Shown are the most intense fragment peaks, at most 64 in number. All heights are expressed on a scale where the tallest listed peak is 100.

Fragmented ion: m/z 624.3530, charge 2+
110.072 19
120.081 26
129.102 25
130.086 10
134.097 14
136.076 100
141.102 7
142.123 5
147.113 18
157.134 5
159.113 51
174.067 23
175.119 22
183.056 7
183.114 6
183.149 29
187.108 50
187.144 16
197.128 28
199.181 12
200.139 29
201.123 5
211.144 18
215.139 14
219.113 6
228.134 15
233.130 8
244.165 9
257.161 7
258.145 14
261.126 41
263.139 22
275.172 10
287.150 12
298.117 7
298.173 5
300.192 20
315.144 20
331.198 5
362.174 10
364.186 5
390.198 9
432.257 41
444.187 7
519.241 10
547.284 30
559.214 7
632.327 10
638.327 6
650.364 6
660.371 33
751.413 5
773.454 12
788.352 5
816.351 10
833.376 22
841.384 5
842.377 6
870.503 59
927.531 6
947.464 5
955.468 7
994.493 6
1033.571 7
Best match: ITYPIIN[Deamidated]GTVR
Confidence: secure
Chemical formula: C57H94N14O17
Mass error: -0.6 ppm
Intensity explained: 37%
Precursor neutral mass: 1246.691 Da
Residues whose order the peaks leave open: I1-T2, G8-V10
Identified fragments: imm. Y (136.076) | y_1 (175.119) | a_2 (187.144) | b_2-H2O (197.128) | b_2 (215.139) | y_2-NH3 (257.161) | int(GTV) (258.145) | int(TYP) (362.174) | y_4 (432.257) | y_5 (547.284) | y_6 (660.371) | y_7 (773.454) | y_8 (870.503) | y_9 (1033.571)

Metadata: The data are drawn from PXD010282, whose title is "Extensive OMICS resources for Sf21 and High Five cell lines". Species in the dataset: Spodoptera frugiperda and Trichoplusia ni. The sample: strain: Sf21; material: cells; extract: tryptic peptides, high pH reversed-phase prefractionated; method: MaxQuant Andromeda peak list, HCD FTMS. The peptides result from digestion with trypsin. Fragments with a clear isotope pattern were recalculated as singly charged ions.